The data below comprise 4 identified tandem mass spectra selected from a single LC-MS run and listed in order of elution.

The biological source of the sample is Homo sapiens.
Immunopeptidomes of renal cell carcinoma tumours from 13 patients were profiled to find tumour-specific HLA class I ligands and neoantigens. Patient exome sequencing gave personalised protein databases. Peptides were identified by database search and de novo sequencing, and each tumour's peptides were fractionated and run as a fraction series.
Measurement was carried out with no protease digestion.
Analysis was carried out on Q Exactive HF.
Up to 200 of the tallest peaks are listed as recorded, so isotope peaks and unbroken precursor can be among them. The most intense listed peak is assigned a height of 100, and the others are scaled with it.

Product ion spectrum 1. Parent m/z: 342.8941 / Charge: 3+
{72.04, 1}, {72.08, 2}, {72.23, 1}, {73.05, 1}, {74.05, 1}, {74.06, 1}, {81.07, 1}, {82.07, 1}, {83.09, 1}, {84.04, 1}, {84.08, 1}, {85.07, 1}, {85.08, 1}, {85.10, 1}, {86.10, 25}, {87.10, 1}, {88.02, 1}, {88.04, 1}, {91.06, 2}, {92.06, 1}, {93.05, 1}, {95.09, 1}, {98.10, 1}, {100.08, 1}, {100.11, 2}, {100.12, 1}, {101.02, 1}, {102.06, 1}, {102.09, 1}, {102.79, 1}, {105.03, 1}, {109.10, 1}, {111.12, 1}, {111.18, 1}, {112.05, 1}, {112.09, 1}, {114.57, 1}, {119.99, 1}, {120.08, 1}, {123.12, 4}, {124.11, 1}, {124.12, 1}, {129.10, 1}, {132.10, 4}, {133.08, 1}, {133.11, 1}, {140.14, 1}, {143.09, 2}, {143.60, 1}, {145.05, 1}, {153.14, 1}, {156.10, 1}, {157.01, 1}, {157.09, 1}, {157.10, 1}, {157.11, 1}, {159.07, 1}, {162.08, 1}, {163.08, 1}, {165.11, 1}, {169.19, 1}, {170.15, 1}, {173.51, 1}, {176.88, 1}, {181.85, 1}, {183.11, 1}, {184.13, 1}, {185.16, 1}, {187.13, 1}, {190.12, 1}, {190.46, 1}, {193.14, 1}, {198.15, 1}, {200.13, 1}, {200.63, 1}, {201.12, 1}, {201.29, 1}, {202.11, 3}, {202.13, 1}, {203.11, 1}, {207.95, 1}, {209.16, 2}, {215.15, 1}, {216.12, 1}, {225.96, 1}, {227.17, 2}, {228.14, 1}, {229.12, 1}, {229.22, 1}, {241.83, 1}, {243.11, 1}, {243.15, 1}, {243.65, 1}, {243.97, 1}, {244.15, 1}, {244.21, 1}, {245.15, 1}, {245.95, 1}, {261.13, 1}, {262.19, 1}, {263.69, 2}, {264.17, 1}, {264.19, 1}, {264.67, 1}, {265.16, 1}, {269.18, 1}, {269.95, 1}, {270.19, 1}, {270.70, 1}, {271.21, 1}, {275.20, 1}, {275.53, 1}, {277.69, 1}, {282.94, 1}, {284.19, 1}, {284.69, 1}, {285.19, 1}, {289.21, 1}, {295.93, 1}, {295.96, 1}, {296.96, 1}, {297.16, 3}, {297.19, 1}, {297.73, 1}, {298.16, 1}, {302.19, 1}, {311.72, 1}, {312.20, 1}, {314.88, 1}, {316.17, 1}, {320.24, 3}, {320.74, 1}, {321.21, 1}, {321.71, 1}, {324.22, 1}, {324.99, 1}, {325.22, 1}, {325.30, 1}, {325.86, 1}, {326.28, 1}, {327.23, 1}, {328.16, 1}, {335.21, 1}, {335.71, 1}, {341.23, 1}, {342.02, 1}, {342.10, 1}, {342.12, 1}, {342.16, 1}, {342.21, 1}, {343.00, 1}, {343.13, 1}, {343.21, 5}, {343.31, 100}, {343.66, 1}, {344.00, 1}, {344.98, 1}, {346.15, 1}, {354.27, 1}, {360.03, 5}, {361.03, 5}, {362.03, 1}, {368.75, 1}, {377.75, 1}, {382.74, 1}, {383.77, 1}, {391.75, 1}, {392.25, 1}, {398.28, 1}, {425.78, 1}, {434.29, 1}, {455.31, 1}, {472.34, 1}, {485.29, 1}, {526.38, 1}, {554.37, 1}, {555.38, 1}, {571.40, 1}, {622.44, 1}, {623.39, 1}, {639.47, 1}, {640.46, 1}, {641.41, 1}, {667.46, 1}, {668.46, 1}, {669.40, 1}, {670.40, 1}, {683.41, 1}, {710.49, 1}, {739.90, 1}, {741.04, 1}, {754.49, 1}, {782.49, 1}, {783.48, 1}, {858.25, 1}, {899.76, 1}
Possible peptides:
1) RLKGVIDLI (0.99)
Matched intensity: 19% | Cleavages seen: 7 of 8
Ions assigned: 72.08 is V immonium, 84.08 is K-NH3 immonium, 86.10 is L/I immonium, 87.10 is L/I immonium isotope, 88.04 is D immonium, 112.09 is R-NH3 immonium, 132.10 is y1, 133.11 is y1 isotope, 227.17 is y2-H2O, 270.19 is b2, 277.69 is b5++, 382.74 is b7-H2O++, 391.75 is b7++, 392.25 is b7++ isotope, 398.28 is b3, 455.31 is b4, 526.38 is a5, 554.37 is b5, 555.38 is b5 isotope, 639.47 is a6, 640.46 is a6 isotope, 667.46 is b6, 668.46 is b6 isotope, 754.49 is a7, 782.49 is b7, 783.48 is b7 isotope

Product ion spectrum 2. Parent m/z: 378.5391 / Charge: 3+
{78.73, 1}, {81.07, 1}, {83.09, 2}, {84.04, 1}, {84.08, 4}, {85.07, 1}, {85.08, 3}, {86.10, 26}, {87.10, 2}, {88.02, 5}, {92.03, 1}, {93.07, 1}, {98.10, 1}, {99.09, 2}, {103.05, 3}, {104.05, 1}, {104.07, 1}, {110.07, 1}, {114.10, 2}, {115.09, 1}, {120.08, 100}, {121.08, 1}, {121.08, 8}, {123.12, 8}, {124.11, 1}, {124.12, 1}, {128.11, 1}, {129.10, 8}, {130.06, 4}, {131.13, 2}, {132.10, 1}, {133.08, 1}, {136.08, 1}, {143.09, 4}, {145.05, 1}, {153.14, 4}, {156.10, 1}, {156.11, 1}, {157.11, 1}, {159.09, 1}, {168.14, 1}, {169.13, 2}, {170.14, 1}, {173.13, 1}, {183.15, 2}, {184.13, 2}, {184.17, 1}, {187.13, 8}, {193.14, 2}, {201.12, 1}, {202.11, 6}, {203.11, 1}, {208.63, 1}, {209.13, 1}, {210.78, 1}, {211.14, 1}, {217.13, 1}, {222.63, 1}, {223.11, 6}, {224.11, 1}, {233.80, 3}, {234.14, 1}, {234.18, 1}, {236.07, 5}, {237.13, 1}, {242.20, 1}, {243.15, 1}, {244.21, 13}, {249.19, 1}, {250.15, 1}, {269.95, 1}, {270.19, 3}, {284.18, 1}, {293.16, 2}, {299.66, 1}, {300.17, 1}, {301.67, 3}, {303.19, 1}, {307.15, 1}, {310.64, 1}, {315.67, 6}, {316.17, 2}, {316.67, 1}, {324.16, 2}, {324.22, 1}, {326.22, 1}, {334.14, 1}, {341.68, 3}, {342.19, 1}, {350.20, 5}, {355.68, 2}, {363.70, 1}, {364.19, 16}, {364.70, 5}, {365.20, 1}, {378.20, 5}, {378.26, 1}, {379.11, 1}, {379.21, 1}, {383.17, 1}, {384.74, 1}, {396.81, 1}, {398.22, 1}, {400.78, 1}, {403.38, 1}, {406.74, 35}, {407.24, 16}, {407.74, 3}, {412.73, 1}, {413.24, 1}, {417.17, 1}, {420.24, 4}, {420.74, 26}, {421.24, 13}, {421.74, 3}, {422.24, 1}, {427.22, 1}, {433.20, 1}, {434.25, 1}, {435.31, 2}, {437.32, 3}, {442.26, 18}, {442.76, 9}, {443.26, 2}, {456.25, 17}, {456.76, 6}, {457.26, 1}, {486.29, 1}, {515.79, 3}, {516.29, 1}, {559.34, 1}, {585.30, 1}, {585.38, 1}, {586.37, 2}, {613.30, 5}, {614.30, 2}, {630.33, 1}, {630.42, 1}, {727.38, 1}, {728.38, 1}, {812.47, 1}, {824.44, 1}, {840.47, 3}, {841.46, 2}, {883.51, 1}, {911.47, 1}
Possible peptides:
1) RRMWPLAFG (0.95)
Matched intensity: 49% | Cleavages seen: 6 of 8
Ions assigned: 86.10 is L/I immonium, 87.10 is L/I immonium isotope, 104.05 is M immonium, 120.08 is F immonium, 121.08 is F immonium isotope, 157.11 is b2++, 159.09 is W immonium, 183.15 is int(PL-CO), 211.14 is int(PL), 222.63 is b3++, 223.11 is y2, 224.11 is y2 isotope, 307.15 is b4-NH3++, 315.67 is b4++, 316.17 is b4++ isotope, 316.67 is b4++ 2nd isotope, 355.68 is b5-NH3++, 364.19 is b5++, 364.70 is b5++ isotope, 365.20 is b5++ 2nd isotope, 420.74 is b6++, 421.24 is b6++ isotope, 421.74 is b6++ 2nd isotope, 422.24 is b6++ 3rd isotope, 427.22 is b3-NH3, 456.25 is b7++, 456.76 is b7++ isotope, 457.26 is b7++ 2nd isotope, 613.30 is b4-NH3, 614.30 is b4-NH3 isotope, 630.33 is b4, 727.38 is b5, 728.38 is b5 isotope, 812.47 is a6, 840.47 is b6, 841.46 is b6 isotope

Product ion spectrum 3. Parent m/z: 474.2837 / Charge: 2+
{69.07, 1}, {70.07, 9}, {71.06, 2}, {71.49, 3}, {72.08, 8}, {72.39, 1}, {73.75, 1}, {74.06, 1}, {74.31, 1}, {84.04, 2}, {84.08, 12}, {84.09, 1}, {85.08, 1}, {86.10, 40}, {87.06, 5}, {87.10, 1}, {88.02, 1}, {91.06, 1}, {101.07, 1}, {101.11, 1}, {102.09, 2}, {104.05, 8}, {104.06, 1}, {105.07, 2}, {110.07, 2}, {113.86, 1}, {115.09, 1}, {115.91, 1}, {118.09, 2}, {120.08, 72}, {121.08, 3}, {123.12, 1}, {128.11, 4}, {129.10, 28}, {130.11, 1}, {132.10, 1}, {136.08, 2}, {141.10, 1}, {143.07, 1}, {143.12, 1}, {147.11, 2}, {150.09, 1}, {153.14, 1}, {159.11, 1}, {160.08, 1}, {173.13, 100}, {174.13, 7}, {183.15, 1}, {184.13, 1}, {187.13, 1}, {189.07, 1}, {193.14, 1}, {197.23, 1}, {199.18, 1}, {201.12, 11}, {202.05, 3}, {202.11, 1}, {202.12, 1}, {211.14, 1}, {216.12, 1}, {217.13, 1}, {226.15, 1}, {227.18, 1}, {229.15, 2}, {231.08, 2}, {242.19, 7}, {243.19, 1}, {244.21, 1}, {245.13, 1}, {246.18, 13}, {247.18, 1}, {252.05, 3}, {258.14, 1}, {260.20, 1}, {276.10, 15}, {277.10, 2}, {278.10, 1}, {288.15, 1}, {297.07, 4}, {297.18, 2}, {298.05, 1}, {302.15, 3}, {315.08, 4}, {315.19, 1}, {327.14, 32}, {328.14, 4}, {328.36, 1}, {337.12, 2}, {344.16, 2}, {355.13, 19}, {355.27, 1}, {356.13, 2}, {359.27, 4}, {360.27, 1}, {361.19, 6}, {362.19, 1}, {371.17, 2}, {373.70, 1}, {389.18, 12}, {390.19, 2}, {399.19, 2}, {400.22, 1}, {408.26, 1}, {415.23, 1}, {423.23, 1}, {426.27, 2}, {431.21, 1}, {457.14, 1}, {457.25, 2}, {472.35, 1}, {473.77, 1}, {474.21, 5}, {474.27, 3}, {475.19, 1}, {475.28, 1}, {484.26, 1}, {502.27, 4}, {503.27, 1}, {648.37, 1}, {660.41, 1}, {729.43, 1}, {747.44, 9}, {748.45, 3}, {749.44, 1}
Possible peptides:
1) SISGMLLKV (0.95)
Matched intensity: 49% | Cleavages seen: 6 of 8
Ions assigned: 72.08 is V immonium, 84.08 is K-NH3 immonium, 85.08 is K-NH3 immonium isotope, 86.10 is L/I immonium, 87.10 is L/I immonium isotope, 101.11 is K immonium, 104.05 is M immonium, 118.09 is y1, 173.13 is a2, 174.13 is a2 isotope, 189.07 is int(GM), 199.18 is int(LL-CO), 201.12 is b2, 202.12 is b2 isotope, 217.13 is int(ML-CO), 227.18 is int(LL), 229.15 is y2-NH3, 242.19 is int(LK), 243.19 is int(LK) isotope, 245.13 is int(ML), 246.18 is y2, 247.18 is y2 isotope, 258.14 is int(ISG), 276.10 is int(SGM), 277.10 is int(SGM) isotope, 288.15 is b3, 302.15 is int(GML), 355.27 is int(LLK), 359.27 is y3, 360.27 is y3 isotope, 389.18 is int(ISGM), 390.19 is int(ISGM) isotope, 472.35 is y4, 660.41 is y6, 729.43 is y7-H2O, 747.44 is y7, 748.45 is y7 isotope

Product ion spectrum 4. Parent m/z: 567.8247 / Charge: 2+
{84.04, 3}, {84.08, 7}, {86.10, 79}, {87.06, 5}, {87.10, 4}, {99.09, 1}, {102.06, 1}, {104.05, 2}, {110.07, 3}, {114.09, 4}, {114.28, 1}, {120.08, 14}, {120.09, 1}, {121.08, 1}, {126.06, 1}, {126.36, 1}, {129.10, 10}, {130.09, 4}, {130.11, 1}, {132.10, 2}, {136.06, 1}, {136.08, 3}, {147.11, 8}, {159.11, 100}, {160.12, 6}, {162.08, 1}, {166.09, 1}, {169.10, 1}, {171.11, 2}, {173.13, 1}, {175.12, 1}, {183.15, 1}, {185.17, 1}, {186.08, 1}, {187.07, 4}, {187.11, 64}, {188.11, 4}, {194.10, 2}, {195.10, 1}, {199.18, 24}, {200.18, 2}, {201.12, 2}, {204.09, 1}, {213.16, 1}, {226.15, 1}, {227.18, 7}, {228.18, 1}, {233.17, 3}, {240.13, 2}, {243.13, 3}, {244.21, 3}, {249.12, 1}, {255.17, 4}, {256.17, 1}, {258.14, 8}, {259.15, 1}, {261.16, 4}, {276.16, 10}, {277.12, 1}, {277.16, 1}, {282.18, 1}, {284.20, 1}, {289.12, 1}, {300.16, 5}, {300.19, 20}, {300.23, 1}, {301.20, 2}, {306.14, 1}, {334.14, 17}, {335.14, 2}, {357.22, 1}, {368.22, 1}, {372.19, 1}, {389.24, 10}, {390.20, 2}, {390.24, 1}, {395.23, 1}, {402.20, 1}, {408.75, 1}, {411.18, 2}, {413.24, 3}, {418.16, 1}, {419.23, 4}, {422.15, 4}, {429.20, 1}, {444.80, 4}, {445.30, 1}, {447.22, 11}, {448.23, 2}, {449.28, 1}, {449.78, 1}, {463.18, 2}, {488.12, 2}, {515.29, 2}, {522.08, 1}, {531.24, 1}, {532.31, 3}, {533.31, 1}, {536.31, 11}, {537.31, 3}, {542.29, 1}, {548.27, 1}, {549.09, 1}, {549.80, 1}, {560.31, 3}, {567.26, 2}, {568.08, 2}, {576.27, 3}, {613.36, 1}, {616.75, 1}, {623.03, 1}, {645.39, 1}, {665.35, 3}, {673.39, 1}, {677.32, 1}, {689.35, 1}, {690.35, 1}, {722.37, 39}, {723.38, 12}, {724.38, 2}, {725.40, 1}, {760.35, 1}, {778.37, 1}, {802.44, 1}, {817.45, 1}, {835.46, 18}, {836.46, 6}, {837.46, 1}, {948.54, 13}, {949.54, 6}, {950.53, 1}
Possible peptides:
1) SVLIGEFLEK (0.99)
Matched intensity: 84% | Cleavages seen: 8 of 9
Ions assigned: 84.04 is E-H2O immonium, 84.08 is K-NH3 immonium, 86.10 is L/I immonium, 87.10 is L/I immonium isotope, 102.06 is E immonium, 120.08 is F immonium, 121.08 is F immonium isotope, 129.10 is y1-H2O, 130.09 is y1-NH3, 130.11 is y1-H2O isotope, 147.11 is y1, 159.11 is a2, 160.12 is a2 isotope, 169.10 is b2-H2O, 171.11 is int(IG), 185.17 is int(VL-CO), 187.07 is int(GE), 187.11 is b2, 188.11 is b2 isotope, 199.18 is int(LI-CO), 200.18 is int(LI-CO) isotope, 213.16 is int(VL), 227.18 is int(LI), 228.18 is int(LI) isotope, 233.17 is int(FL-CO), 243.13 is int(LE), 249.12 is int(EF-CO), 258.14 is y2-H2O, 259.15 is y2-H2O isotope, 261.16 is int(FL), 276.16 is y2, 277.12 is int(EF), 277.16 is y2 isotope, 282.18 is b3-H2O, 284.20 is int(LIG), 300.16 is int(IGE), 300.19 is b3, 301.20 is b3 isotope, 334.14 is int(GEF), 335.14 is int(GEF) isotope, 372.19 is int(EFL-H2O), 389.24 is y3, 390.20 is int(EFL), 390.24 is y3 isotope, 413.24 is int(LIGE), 447.22 is int(IGEF), 448.23 is int(IGEF) isotope, 536.31 is y4, 537.31 is y4 isotope, 665.35 is y5, 722.37 is y6, 723.38 is y6 isotope, 724.38 is y6 2nd isotope, 817.45 is y7-H2O, 835.46 is y7, 836.46 is y7 isotope, 837.46 is y7 2nd isotope, 948.54 is y8, 949.54 is y8 isotope